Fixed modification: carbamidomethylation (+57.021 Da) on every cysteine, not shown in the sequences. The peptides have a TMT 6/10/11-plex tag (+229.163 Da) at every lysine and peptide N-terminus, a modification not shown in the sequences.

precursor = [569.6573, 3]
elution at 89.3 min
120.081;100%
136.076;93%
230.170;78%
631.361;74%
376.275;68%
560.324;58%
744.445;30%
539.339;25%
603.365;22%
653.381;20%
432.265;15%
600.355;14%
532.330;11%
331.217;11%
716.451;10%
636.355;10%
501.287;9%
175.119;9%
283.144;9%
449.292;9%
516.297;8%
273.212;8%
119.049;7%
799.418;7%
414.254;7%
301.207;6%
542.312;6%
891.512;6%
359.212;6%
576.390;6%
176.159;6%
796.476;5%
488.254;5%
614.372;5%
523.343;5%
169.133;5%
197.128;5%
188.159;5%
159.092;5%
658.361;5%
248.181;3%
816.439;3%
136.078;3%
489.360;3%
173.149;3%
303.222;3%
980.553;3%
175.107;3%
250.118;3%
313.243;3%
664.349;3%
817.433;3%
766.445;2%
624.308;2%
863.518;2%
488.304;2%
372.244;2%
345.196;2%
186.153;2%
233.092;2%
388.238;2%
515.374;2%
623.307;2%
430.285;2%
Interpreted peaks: 376.28 y1; 539.34 y2; 653.38 y3; 816.44 y4; 331.22 b1; 432.27 b2; 560.32 b3; 631.36 b4; 744.45 b5; 891.51 b6; 636.36 y3-NH3; 799.42 y4-NH3; 414.25 b2-H2O; 542.31 b3-H2O; 303.22 a1; 532.33 a3; 603.37 a4; 716.45 a5; 863.52 a6; 120.08 immonium F; 136.08 immonium Y; 230.17 intact tag
Candidate: TTQALFYNYK
Estimated probability: 99%
Modifications: only the fixed ones; Calculated mass: 1705.9445 Da; Matched intensity: 77%; Cleavages seen: 9 of 9; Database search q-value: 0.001; Observed mass: 1705.950 Da; Stretches of unproven order: none

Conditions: Protease for the digest: trypsin. Instrument: Q Exactive, HCD.